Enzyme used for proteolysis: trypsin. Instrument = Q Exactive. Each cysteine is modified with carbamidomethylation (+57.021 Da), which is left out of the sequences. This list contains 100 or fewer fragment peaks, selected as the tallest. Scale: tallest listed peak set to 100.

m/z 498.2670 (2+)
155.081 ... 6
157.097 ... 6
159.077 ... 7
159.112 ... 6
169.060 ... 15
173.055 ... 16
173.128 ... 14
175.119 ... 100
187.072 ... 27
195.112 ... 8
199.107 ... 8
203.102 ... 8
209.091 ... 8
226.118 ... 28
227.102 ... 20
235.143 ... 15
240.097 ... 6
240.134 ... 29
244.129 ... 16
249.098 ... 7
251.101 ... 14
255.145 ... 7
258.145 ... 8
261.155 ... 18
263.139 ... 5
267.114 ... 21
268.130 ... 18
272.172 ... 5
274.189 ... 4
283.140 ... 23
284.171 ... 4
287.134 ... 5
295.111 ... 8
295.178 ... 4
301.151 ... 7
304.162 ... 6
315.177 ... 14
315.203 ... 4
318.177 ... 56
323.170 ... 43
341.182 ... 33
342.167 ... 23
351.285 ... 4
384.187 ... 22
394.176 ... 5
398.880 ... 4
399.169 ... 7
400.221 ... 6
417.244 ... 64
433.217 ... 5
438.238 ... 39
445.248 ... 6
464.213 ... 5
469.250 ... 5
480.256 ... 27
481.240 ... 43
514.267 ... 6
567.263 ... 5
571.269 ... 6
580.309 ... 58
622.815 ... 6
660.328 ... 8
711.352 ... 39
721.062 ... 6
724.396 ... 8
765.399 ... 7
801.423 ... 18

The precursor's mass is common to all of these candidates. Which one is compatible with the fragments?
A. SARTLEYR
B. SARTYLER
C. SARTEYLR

Best fit: B

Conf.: almost certain
Explained peaks: 175.119: y1, 417.244: y3, 580.309: y4, 341.182: y5 2+, 315.177: b3, 159.077: b2, 400.221: y3-NH3, 304.162: y2, 287.134: y2-NH3